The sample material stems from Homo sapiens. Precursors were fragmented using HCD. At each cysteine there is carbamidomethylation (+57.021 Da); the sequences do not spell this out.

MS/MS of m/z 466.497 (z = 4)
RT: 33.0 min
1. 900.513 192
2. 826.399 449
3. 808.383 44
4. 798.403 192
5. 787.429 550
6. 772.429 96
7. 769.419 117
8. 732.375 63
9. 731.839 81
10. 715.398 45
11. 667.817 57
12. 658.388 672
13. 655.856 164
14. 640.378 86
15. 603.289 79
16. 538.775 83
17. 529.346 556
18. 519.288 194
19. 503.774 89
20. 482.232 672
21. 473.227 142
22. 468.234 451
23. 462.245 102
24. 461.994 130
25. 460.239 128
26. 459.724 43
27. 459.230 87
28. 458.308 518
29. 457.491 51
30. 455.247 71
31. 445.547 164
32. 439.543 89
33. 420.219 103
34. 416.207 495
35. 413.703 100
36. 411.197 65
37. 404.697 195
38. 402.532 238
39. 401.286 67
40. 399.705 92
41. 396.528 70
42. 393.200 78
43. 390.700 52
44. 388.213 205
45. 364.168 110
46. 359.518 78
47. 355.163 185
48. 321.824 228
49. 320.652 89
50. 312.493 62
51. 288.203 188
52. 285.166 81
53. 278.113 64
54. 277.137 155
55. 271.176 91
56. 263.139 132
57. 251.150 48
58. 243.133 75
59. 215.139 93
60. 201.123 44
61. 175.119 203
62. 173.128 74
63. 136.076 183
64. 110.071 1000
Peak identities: 175.119 [y1], 288.203 [y2], 401.286 [y3], 458.308 [y4], 529.346 [y5], 658.388 [y6], 787.429 [y7], 900.513 [y8], 519.288 [y9^2+], 655.856 [y12^2+], 285.166 [b3], 416.207 [b4], 277.137 [b5^2+], 320.652 [b6^2+], 364.168 [b7^2+], 826.399 [b8], 413.703 [b8^2+], 482.232 [b9^2+], 321.824 [b9^3+], 538.775 [b10^2+], 359.518 [b10^3+], 603.289 [b11^2+], 402.532 [b11^3+], 667.817 [b12^2+], 445.547 [b12^3+], 731.839 [b14^2+], 271.176 [y2-17], 640.378 [y6-18], 769.419 [y7-18], 355.163 [b7-18^2+], 808.383 [b8-18], 404.697 [b8-18^2+], 473.227 [b9-18^2+], 388.213 [a4], 798.403 [a8], 461.994 [parent-18^4+], 462.245 [parent-17^4+], 215.139 [internal LE-28], 243.133 [internal LE], 251.150 [internal HL], 411.197 [internal HSSV], 110.071 [imm(H)]
Sequence: RAGMHSSVHLEEAGILR (near certain)
Calculated monoisotopic mass: 1861.9581 Da | Cleavages seen: 14 of 16